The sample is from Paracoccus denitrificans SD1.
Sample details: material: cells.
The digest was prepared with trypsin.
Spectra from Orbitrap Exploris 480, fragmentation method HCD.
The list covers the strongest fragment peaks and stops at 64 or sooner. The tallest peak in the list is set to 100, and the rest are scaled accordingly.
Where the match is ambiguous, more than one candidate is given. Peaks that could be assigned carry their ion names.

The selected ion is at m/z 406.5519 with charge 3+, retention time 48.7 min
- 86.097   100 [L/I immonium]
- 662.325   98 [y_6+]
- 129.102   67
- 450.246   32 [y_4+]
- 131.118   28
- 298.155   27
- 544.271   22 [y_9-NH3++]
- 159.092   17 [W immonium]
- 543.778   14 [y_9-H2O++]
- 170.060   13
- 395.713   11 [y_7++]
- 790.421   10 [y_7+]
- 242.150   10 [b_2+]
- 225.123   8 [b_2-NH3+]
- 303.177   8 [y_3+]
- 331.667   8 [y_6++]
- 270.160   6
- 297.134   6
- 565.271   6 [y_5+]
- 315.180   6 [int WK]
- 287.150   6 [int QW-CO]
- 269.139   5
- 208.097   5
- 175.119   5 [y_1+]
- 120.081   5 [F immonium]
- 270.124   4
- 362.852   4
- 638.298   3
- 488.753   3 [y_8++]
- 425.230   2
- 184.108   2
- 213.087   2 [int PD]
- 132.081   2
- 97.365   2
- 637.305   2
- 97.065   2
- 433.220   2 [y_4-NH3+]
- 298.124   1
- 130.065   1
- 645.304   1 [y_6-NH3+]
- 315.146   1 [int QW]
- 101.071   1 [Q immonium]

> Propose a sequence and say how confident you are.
{"LQWKPDFGAR": 0.99}